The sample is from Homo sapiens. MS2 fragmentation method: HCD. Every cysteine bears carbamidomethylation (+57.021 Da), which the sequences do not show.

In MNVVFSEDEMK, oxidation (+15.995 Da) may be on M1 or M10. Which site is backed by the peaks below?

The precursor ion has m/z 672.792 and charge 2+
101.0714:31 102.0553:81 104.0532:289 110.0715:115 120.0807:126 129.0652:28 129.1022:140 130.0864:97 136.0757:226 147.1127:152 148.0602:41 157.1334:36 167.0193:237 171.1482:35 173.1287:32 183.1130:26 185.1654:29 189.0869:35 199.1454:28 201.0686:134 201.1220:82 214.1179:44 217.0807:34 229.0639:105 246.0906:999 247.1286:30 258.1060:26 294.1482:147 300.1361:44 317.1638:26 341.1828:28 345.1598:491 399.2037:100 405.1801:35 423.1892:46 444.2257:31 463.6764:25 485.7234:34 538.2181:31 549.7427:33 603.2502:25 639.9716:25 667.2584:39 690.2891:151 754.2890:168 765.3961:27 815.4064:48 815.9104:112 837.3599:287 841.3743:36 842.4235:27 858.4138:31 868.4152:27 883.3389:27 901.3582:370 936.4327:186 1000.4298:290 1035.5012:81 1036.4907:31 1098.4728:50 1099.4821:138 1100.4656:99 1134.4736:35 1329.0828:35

It is M10, and not M1, that fits b2 at 246.0906, b3 at 345.1598 and y7 at 901.3582. M10 is the modified position, so the peptide reads MNVVFSEDEM(+15.99)K.

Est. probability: 99%
Peaks accounted for:
147.1127  y1
294.1482  y2
423.1892  y3
538.2181  y4
667.2584  y5
754.2890  y6
901.3582  y7
1000.4298  y8
1099.4821  y9
246.0906  b2
345.1598  b3
444.2257  b4
129.1022  y1-H2O
130.0864  y1-NH3
405.1801  y3-H2O
690.2891  y6-CH4SO
837.3599  y7-CH4SO
883.3389  y7-H2O
936.4327  y8-CH4SO
1035.5012  y9-CH4SO
229.0639  b2-NH3
1134.4736  b10-CH4SO
317.1638  a3
171.1482  int VV-CO
189.0869  int SE-CO
199.1454  int VV
214.1179  int NV
217.0807  int SE
102.0553  E immonium
104.0532  M immonium
120.0807  F immonium